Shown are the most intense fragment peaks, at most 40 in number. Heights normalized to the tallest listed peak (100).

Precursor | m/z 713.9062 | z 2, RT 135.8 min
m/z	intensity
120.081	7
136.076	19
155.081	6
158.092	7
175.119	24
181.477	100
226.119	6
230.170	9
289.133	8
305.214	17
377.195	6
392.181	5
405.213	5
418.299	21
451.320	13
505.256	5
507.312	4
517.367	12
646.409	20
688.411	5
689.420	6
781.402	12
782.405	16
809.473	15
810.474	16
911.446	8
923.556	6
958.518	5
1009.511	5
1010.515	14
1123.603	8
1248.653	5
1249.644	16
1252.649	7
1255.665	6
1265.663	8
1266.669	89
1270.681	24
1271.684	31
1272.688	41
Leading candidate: [+304.2071]-LVEYLQAMR - secure
Formula: C58[13C]7H108N14[15N]2O17S | Theoretical neutral mass: 1425.7975 Da | Error: +0.3 ppm | Explained intensity: 28% | Bond coverage: 7 of 8 | Observed mass: 1425.798 Da | Residues whose order the peaks leave open: A7-M8
Fragment matches: 175.119: y1; 418.299: b1; 646.409: b3; 136.076: immonium Y; 305.214: whole tag; 809.473: b4; 781.402: y6; 517.367: b2; 289.133: y2-NH3; 158.092: y1-NH3; 377.195: y3; 392.181: internal VEY; 505.256: y4; 405.213: internal YLQ; 1009.511: y8

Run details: The study covers Homo sapiens and Mus musculus. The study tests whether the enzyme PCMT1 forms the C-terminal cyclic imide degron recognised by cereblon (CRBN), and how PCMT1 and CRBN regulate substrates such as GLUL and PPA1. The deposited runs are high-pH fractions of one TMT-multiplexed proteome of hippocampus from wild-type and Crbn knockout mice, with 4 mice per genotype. Conditions of this sample: run type: fraction series; material: hippocampus; tmt channels: wild type and Crbn knockout mice (4 each); fraction: 7. Protein cleavage by trypsin. The spectra come from Orbitrap Eclipse, and fragmentation was by HCD.